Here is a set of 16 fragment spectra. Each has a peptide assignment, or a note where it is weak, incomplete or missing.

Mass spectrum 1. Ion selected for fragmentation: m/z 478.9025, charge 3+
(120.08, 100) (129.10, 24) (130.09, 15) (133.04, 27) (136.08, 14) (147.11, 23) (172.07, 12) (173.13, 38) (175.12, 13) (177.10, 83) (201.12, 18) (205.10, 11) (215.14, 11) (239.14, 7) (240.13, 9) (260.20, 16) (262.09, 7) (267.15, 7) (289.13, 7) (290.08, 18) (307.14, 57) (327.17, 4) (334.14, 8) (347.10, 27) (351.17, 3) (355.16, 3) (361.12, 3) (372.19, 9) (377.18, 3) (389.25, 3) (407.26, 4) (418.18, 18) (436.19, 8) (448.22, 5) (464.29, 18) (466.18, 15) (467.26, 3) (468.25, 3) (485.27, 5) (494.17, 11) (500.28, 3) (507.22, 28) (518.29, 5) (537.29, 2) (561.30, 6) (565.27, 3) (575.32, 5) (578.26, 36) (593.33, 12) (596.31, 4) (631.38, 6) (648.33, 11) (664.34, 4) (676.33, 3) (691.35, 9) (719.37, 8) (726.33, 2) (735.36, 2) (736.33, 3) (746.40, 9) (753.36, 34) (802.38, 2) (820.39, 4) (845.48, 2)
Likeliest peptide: TVGNIEELAAEC[+57.0215]K selected as M+1, 99%
Matched intensity: 40%
Bond coverage: 10 of 12
Order taken from the database: T1-V2, G3-N4
Ion assignments: y1-H2O at 129.10 | y1-NH3 at 130.09 | immonium C(cam) at 133.04 | y1 at 147.11 | a2 at 173.13 | b2 at 201.12 | b3-H2O at 240.13 | y2 at 307.14 | b4-NH3 at 355.16 | int AEC[+57.0215] at 361.12 | b4 at 372.19 | y3-H2O at 418.18 | y3 at 436.19 | b5-H2O at 467.26 | b5-NH3 at 468.25 | b5 at 485.27 | y4 at 507.22 | y5 at 578.26 | b6-H2O at 596.31 | y6 at 691.35 | b7-NH3 at 726.33 | y7-H2O at 802.38 | y7 at 820.39

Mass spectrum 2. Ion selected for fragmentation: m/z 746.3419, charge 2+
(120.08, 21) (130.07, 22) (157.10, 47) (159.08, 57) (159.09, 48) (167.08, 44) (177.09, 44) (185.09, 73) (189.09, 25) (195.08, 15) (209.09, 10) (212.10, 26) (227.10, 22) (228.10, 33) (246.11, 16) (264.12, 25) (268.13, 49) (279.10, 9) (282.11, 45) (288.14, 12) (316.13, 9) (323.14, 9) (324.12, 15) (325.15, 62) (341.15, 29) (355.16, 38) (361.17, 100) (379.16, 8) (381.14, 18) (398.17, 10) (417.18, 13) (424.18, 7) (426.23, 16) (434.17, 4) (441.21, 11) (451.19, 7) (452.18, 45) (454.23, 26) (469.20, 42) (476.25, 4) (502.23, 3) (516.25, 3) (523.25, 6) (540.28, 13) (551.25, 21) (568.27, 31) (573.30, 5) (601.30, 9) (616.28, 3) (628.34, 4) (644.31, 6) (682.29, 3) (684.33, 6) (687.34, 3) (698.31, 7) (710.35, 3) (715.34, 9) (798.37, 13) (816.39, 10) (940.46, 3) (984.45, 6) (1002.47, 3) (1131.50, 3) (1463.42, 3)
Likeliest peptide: NPEGAVFTWEPSTG, 99%
Matched intensity: 75%
Bond coverage: 11 of 13
Termini: one end was not made by the enzyme
Order taken from the database: N1-P2, T13-G14
Ion assignments: immonium F at 120.08 | int PS-CO at 157.10 | y2-H2O at 159.08 | immonium W at 159.09 | int PS-H2O at 167.08 | y2 at 177.09 | int PS at 185.09 | int ST at 189.09 | b2-NH3 at 195.08 | int PE-H2O at 209.09 | b2 at 212.10 | int PE at 227.10 | y3-H2O at 246.11 | y3 at 264.12 | int TW at 288.14 | int WE at 316.13 | b3-H2O at 323.14 | b3-NH3 at 324.12 | b3 at 341.15 | int PEGA at 355.16 | y4 at 361.17 | b4-NH3 at 381.14 | b4 at 398.17 | a5 at 441.21 | b5-H2O at 451.19 | b5-NH3 at 452.18 | int PEGAV at 454.23 | b5 at 469.20 | a6 at 540.28 | b6-NH3 at 551.25 | b6 at 568.27 | int PEGAVF at 601.30 | a7 at 687.34 | b7-NH3 at 698.31 | b7 at 715.34 | b8-H2O at 798.37 | b8 at 816.39 | b9-H2O at 984.45 | b9 at 1002.47 | b10 at 1131.50

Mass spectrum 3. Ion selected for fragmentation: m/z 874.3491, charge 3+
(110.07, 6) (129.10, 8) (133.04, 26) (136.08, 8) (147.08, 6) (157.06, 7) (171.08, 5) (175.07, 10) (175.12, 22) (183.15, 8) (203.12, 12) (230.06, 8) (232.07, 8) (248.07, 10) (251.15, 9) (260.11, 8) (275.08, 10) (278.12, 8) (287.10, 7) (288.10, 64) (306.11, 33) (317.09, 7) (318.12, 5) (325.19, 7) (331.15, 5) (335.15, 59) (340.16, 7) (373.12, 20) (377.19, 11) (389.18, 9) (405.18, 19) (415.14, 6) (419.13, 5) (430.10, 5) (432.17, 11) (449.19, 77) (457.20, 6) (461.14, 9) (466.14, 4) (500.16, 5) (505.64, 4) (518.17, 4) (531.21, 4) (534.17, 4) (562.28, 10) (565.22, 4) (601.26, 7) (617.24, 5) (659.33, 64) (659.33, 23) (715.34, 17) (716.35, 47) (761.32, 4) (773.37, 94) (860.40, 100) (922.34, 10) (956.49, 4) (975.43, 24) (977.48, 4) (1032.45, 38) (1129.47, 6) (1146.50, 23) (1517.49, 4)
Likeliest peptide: SSM[+15.9949]VC[+57.0215]AGGDGVTSSC[+57.0215]NGDSGGPLNC[+57.0215]R selected as M+3, 90%
Matched intensity: 65%
Bond coverage: 12 of 25
Order taken from the database: M3-C15
Ion assignments: immonium C(cam) at 133.04 | a2 at 147.08 | b2-H2O at 157.06 | b2 at 175.07 | y1 at 175.12 | int SC[+57.0215]-H2O at 230.06 | int C[+57.0215]A at 232.07 | int SC[+57.0215] at 248.07 | int VC[+57.0215] at 260.11 | int C[+57.0215]N at 275.08 | int NGD at 287.10 | y2-NH3 at 318.12 | int PLN at 325.19 | int VC[+57.0215]A at 331.15 | y2 at 335.15 | int SC[+57.0215]NG at 419.13 | y3-NH3 at 432.17 | y3 at 449.19 | y4 at 562.28 | y5 at 659.33 | y6 at 716.35 | y7 at 773.37 | y8 at 860.40 | y9 at 975.43 | y10 at 1032.45 | y11-NH3 at 1129.47 | y11 at 1146.50

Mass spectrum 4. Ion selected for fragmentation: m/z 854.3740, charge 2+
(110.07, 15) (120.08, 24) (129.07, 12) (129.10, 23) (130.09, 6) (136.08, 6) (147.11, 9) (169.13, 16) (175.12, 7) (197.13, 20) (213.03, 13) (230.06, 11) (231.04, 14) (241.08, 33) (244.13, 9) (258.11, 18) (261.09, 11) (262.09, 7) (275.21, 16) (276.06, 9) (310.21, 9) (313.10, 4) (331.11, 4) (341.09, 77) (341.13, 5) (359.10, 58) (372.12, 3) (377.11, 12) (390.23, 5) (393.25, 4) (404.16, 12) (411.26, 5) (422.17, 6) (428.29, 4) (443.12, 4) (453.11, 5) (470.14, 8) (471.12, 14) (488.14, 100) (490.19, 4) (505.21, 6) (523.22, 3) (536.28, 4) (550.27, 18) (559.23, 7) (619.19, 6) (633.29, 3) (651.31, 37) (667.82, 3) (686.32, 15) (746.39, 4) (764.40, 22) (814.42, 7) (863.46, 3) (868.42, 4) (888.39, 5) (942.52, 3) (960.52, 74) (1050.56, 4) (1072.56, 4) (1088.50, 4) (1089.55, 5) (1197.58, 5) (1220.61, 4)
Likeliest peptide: C[+39.9949]SQEMEPVITC[+57.0215]DKK, 75%
Ion assignments: y1-H2O at 129.10 | y1-NH3 at 130.09 | y1 at 147.11 | int PV-CO at 169.13 | int PV at 197.13 | b2-H2O at 213.03 | b2 at 231.04 | int DK at 244.13 | int QE at 258.11 | int EM at 261.09 | int TC[+57.0215] at 262.09 | y2 at 275.21 | int C[+57.0215]D at 276.06 | int PVI at 310.21 | a3 at 331.11 | b3-H2O at 341.09 | b3 at 359.10 | int TC[+57.0215]D at 377.11 | y3 at 390.23 | int PVIT at 411.26 | b4-H2O at 470.14 | b4-NH3 at 471.12 | b4 at 488.14 | int ITC[+57.0215]D at 490.19 | int TC[+57.0215]DK at 505.21 | y9-H2O²⁺ at 536.28 | y4 at 550.27 | b5 at 619.19 | y5-H2O at 633.29 | y5 at 651.31 | int PVITC[+57.0215]D at 686.32 | y6-H2O at 746.39 | y6 at 764.40 | y7 at 863.46 | y8-H2O at 942.52 | y8 at 960.52 | y9 at 1089.55 | y10 at 1220.61

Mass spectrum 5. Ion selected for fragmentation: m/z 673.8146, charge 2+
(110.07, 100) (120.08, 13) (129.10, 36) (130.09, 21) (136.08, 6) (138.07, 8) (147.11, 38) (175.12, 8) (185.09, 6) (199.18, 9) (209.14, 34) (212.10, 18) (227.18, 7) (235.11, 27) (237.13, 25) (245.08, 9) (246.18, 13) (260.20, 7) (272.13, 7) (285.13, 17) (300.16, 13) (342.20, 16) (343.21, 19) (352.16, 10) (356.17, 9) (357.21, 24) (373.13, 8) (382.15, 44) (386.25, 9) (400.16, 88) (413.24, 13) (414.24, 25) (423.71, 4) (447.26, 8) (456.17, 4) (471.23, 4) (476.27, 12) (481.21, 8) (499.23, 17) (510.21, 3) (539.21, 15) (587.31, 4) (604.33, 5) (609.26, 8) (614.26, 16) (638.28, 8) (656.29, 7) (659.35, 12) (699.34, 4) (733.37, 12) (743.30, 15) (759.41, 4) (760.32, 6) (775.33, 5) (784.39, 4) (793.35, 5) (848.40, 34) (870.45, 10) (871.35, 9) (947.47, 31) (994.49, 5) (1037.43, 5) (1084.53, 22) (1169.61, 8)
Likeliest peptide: DFHVDEQTT[+27.9949]VK, 55% or DFHVDEQT[+27.9949]TVK, 35%
The site of the modification is ambiguous.
Ion assignments (best match): immonium H at 110.07 | immonium F at 120.08 | y1-H2O at 129.10 | y1-NH3 at 130.09 | y1 at 147.11 | int HV-CO at 209.14 | a2 at 235.11 | int HV at 237.13 | int DE at 245.08 | y2 at 246.18 | int FH at 285.13 | int HVD at 352.16 | y3-H2O at 357.21 | int DEQ at 373.13 | b3-H2O at 382.15 | b3 at 400.16 | a4 at 471.23 | y4 at 476.27 | b4 at 499.23 | y5-NH3 at 587.31 | y5 at 604.33 | b5 at 614.26 | y6 at 733.37 | b6 at 743.30 | y7 at 848.40 | b7 at 871.35 | y8 at 947.47 | y9 at 1084.53

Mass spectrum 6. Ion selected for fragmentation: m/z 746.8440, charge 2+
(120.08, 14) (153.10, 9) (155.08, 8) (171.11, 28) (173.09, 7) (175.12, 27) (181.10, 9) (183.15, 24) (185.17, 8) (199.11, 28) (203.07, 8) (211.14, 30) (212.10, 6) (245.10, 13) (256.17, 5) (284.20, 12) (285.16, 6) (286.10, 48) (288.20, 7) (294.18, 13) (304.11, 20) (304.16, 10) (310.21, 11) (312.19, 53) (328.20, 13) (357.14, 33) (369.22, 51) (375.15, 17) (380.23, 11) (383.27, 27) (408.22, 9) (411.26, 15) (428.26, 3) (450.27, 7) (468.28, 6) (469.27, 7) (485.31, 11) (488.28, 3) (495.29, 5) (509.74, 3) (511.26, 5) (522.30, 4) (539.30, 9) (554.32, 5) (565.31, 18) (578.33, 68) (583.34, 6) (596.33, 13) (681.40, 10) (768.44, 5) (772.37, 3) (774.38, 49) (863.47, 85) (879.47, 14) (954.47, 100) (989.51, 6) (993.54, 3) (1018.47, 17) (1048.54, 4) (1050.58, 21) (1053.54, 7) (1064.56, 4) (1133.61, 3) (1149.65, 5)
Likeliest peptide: SDTAVPM[+15.9949]PLMEER selected as M+1, 95%
Matched intensity: 31%
Bond coverage: 7 of 12
Order taken from the database: S1-D2, P6-M7, P8-E11
Ion assignments: y1 at 175.12 | b2 at 203.07 | b3-H2O at 286.10 | b3 at 304.11 | y2 at 304.16 | b4-H2O at 357.14 | b4 at 375.15 | y8²⁺ at 509.74 | y6 at 774.38 | y8-CH4SO at 954.47 | y8 at 1018.47 | y9-CH4SO at 1053.54

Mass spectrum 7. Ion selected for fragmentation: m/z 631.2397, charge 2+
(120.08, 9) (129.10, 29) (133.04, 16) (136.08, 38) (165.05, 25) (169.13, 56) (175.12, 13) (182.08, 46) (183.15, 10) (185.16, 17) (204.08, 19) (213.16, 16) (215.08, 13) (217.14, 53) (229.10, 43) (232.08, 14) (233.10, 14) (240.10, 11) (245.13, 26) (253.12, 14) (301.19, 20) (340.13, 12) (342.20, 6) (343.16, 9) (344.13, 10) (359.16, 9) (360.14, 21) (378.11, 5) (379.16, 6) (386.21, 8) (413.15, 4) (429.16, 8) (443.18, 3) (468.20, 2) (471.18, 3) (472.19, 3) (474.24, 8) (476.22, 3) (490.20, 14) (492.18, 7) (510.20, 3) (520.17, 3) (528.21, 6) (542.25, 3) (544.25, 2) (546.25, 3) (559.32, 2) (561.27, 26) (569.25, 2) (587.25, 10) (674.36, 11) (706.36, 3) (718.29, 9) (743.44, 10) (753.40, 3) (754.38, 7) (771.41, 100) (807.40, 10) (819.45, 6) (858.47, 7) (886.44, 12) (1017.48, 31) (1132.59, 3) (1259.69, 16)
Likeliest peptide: MTEQPMMC[+57.0215]AY, 99%
Matched intensity: 20%
Bond coverage: 7 of 9
Termini: one end was not made by the enzyme
Order taken from the database: M1-T2, E3-Q4
Ion assignments: immonium C(cam) at 133.04 | immonium Y at 136.08 | y1 at 182.08 | b2-H2O at 215.08 | b2 at 233.10 | y2 at 253.12 | b3-H2O at 344.13 | y3 at 413.15 | b4-H2O at 472.19 | b4 at 490.20 | b5 at 587.25 | b6 at 718.29

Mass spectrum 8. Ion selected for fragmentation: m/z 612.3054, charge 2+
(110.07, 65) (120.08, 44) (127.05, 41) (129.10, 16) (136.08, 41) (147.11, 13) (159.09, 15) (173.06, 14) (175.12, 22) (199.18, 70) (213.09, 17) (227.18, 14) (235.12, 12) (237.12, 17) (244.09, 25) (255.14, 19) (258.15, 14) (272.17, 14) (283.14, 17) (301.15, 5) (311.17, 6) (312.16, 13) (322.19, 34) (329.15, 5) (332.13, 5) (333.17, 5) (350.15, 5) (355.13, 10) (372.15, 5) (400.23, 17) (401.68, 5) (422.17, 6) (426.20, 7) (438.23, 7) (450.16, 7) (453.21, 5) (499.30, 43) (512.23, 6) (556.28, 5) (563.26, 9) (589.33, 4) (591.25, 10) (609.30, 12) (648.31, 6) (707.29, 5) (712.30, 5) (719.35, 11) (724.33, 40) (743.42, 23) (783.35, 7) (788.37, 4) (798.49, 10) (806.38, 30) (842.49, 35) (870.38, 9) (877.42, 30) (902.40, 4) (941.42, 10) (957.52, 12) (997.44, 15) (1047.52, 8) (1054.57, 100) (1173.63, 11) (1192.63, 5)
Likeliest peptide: LISWN[+0.9840]GNYQK, 80%
Ion assignments: y1-H2O at 129.10 | immonium Y at 136.08 | y1 at 147.11 | immonium W at 159.09 | a2 at 199.18 | b2 at 227.18 | y2-NH3 at 258.15 | y3 at 438.23 | int N[+0.9840]GNY at 450.16 | y5 at 609.30 | y6-NH3 at 707.29 | y6 at 724.33 | y8 at 997.44

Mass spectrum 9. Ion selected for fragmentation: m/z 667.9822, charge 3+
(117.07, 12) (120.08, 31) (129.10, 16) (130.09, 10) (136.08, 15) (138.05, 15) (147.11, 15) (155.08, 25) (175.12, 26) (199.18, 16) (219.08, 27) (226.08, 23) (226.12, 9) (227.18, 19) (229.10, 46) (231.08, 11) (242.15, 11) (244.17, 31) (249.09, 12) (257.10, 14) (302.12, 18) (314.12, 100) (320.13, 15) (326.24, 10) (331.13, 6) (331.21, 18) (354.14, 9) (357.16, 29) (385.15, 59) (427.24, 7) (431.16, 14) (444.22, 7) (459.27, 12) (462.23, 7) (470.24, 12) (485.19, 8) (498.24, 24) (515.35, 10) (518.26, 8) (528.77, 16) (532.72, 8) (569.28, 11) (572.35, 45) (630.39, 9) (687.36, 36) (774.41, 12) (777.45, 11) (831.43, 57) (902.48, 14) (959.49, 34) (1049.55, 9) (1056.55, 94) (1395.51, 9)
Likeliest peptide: C[+39.9949]IGAIAM[+15.9949]TEPGAGSDLQGVR, 75%
Ion assignments: int PG at 155.08 | y1 at 175.12 | int AM[+15.9949] at 219.08 | int PGA at 226.12 | a2 at 229.10 | int M[+15.9949]T-H2O at 231.08 | int LQ at 242.15 | int M[+15.9949]T at 249.09 | b2 at 257.10 | int AM[+15.9949]T-H2O at 302.12 | b3 at 314.12 | int AM[+15.9949]T at 320.13 | y3 at 331.21 | a4 at 357.16 | b4 at 385.15 | y4 at 459.27 | a5 at 470.24 | b5 at 498.24 | y11²⁺ at 528.77 | b6 at 569.28 | y5 at 572.35 | y7 at 774.41 | y8 at 831.43 | y9 at 902.48 | y10 at 959.49 | y11 at 1056.55

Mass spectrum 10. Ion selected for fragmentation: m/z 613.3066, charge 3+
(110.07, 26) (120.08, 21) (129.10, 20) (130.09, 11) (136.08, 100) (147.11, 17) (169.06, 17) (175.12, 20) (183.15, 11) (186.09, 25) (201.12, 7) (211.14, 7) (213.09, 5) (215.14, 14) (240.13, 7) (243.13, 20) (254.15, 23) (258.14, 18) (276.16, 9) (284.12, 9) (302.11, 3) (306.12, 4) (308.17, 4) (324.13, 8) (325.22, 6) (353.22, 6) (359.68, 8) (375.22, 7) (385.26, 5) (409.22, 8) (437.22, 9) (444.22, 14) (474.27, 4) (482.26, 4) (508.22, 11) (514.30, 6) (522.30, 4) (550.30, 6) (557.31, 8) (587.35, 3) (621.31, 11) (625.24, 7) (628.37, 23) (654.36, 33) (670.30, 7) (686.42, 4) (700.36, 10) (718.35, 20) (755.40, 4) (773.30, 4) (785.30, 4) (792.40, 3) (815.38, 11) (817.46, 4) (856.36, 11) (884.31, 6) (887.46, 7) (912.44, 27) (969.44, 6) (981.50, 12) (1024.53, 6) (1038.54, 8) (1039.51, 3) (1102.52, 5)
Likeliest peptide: GQLEGHLGPETPLAM[+15.9949]DR selected as M+1, 80%
Ion assignments: immonium H at 110.07 | b2-NH3 at 169.06 | y1 at 175.12 | b2 at 186.09 | y6²⁺ at 359.68 | y4-CH4SO at 444.22 | y4 at 508.22 | y5-CH4SO at 557.31 | y5 at 621.31 | y6-CH4SO at 654.36 | y6 at 718.35 | b8 at 792.40 | y9-CH4SO at 981.50 | y10 at 1102.52

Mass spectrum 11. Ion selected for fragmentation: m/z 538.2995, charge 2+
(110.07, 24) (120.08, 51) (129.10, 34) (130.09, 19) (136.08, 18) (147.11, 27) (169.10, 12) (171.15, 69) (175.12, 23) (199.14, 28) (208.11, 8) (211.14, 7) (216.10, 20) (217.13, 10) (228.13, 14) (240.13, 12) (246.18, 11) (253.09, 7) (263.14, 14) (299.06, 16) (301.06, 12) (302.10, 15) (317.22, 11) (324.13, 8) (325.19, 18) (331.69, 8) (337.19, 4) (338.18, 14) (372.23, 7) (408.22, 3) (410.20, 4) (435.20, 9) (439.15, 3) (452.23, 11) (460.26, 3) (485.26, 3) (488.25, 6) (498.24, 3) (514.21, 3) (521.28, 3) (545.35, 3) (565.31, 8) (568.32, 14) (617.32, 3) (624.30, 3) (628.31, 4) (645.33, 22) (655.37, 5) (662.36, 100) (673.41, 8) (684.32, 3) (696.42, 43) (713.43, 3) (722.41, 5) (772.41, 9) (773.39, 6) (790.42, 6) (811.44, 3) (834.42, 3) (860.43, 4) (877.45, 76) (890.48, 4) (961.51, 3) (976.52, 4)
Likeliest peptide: VVSQPLNYR, 99%
Matched intensity: 52%
Bond coverage: 8 of 8
Termini: one end was not made by the enzyme
Order taken from the database: none
Ion assignments: immonium Y at 136.08 | a2 at 171.15 | y1 at 175.12 | b2 at 199.14 | int PL at 211.14 | int SQ at 216.10 | int LN at 228.13 | int PLN at 325.19 | y5²⁺ at 331.69 | y2 at 338.18 | y3-NH3 at 435.20 | y3 at 452.23 | int PLNY at 488.25 | y4 at 565.31 | y5-NH3 at 645.33 | y5 at 662.36 | y6-NH3 at 773.39 | y6 at 790.42 | y7-NH3 at 860.43 | y7 at 877.45 | y8 at 976.52

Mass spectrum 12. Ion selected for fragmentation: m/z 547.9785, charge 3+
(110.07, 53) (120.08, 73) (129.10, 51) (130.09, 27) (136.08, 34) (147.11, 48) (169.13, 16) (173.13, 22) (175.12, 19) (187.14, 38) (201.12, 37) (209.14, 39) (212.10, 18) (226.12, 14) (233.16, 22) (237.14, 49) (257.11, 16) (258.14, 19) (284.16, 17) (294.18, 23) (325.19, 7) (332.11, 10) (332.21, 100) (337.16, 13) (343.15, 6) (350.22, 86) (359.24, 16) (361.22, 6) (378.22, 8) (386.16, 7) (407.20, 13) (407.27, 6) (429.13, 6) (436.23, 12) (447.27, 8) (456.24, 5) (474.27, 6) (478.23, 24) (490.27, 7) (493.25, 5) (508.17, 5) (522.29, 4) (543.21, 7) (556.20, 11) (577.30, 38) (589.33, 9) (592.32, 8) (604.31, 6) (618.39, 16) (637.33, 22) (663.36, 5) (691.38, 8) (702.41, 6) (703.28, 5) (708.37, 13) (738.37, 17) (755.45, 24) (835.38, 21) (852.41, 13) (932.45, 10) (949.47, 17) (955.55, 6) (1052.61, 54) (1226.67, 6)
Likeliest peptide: ISTISSPSLHGLTSLK selected as M+1, 99%
Matched intensity: 29%
Bond coverage: 8 of 15
Order taken from the database: I1-S2, T3-I4, S8-L9, G11-S14
Ion assignments: immonium H at 110.07 | y1-H2O at 129.10 | y1-NH3 at 130.09 | y1 at 147.11 | a2 at 173.13 | b2 at 201.12 | b3-H2O at 284.16 | y7²⁺ at 378.22 | b6 at 589.33 | y6 at 618.39 | b14²⁺ at 691.38 | y7 at 755.45 | y9 at 955.55 | y10 at 1052.61 | y12 at 1226.67

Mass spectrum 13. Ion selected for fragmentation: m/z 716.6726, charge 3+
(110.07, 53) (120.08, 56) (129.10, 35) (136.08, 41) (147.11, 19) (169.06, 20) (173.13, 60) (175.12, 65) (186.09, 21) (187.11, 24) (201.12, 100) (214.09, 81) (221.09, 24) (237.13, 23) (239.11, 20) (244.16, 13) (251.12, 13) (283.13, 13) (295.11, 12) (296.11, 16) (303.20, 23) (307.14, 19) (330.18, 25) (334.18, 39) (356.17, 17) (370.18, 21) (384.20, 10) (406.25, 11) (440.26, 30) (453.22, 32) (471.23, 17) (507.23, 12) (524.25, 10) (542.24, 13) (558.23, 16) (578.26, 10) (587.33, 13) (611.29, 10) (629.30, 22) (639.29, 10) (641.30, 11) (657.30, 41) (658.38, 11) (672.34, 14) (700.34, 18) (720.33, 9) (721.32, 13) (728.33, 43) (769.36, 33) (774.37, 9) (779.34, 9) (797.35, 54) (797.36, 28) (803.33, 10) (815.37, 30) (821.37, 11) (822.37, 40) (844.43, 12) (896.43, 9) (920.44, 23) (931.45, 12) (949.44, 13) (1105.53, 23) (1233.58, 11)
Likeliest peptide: HTFS[+27.9949]GVASVESSSGEAFHVGK, 80%
Ion assignments: immonium H at 110.07 | immonium F at 120.08 | y1-H2O at 129.10 | y1 at 147.11 | y2-NH3 at 187.11 | b2 at 239.11 | y3 at 303.20 | int AFH at 356.17 | int FHV at 384.20 | y4 at 440.26 | b5 at 558.23 | y5 at 587.33 | a6 at 629.30 | b6-H2O at 639.29 | b6 at 657.30 | a7 at 700.34 | b7 at 728.33 | b8-H2O at 797.36 | b8 at 815.37 | y8 at 844.43 | b9-H2O at 896.43 | y9 at 931.45 | y11 at 1105.53

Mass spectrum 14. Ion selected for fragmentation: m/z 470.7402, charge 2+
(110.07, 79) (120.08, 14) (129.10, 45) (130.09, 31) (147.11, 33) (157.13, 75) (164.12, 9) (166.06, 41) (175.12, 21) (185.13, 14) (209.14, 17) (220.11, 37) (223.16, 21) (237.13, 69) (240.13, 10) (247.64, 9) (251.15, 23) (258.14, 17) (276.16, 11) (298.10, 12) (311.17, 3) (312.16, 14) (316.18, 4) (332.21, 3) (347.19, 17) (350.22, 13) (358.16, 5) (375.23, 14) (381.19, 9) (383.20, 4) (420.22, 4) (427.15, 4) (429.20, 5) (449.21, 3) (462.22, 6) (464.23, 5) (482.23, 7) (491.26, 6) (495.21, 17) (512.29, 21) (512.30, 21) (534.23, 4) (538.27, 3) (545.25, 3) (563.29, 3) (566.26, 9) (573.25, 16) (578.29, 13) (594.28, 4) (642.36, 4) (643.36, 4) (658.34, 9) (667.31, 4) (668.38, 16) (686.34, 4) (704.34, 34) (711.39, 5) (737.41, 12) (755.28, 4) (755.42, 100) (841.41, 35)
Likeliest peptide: VHLT[+27.9949]DAEK, 90%
Matched intensity: 43%
Bond coverage: 7 of 7
Order taken from the database: none
Ion assignments: immonium H at 110.07 | y1-H2O at 129.10 | y1-NH3 at 130.09 | y1 at 147.11 | a2 at 209.14 | b2 at 237.13 | b4²⁺ at 240.13 | y2-H2O at 258.14 | y2 at 276.16 | b3-H2O at 332.21 | y3 at 347.19 | b3 at 350.22 | int LT[+27.9949]D at 358.16 | int LT[+27.9949]DA at 429.20 | y4 at 462.22 | y5-H2O at 573.25 | b5 at 594.28 | y6-H2O at 686.34 | y6 at 704.34 | y7 at 841.41

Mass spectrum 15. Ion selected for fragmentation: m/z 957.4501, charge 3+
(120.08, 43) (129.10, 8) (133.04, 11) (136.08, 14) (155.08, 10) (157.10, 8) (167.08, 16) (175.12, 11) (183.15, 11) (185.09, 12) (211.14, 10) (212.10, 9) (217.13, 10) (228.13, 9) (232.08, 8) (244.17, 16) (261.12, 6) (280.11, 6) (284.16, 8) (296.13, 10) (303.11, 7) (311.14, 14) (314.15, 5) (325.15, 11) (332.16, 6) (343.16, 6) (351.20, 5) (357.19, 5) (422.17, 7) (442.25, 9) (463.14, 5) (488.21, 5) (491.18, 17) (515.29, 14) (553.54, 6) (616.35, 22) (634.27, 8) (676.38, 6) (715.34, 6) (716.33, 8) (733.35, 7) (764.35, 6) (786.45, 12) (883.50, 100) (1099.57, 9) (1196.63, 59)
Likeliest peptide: INPSGTYPSFC[+57.0215]AAC[+57.0215]FPSEPGLTGPSVR selected as M+1, 90%
Matched intensity: 75%
Bond coverage: 9 of 26
Order taken from the database: I1-N2, P3-Y7, P8-F15, S17-E18, G20-L21, G23-V26
Ion assignments: immonium F at 120.08 | immonium C(cam) at 133.04 | immonium Y at 136.08 | int PG at 155.08 | int PS-CO at 157.10 | int PS-H2O at 167.08 | y1 at 175.12 | int PS at 185.09 | int NP at 212.10 | b2 at 228.13 | int C[+57.0215]A at 232.08 | int YP at 261.12 | int PSV at 284.16 | int C[+57.0215]AA at 303.11 | int PSF-H2O at 314.15 | int PSF at 332.16 | int PSGT at 343.16 | y9²⁺ at 442.25 | int C[+57.0215]AAC[+57.0215] at 463.14 | y5 at 515.29 | y6 at 616.35 | int PSFC[+57.0215]AA at 634.27 | b7-H2O at 715.34 | b7-NH3 at 716.33 | b7 at 733.35 | y8 at 786.45 | y9 at 883.50 | y11 at 1099.57 | y12 at 1196.63

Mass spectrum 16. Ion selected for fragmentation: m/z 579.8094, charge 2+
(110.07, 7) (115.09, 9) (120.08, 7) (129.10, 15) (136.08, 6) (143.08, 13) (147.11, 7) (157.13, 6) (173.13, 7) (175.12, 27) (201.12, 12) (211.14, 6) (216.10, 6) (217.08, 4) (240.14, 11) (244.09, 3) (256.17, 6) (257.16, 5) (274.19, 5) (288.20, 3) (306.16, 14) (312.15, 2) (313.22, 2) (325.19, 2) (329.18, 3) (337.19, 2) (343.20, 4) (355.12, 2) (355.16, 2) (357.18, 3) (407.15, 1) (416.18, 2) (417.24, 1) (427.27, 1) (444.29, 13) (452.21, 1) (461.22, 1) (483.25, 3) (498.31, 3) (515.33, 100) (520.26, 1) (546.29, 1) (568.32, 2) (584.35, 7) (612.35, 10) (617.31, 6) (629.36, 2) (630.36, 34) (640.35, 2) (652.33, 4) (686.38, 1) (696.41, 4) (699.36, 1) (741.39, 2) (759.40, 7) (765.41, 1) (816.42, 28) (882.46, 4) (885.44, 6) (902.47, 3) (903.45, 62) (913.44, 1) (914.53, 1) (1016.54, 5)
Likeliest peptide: no peptide assigned

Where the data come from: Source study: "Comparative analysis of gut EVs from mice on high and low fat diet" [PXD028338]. Species sampled: Mus musculus. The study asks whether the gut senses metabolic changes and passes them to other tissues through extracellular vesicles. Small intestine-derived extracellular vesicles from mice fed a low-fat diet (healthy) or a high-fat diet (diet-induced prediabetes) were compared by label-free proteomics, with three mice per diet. Experimental condition: material: small intestine-derived extracellular vesicles; treatment: high-fat diet; extract: ultracentrifugation and sucrose cushion EV pellet. Proteins were proteolysed with trypsin. Instrument: Q Exactive HF.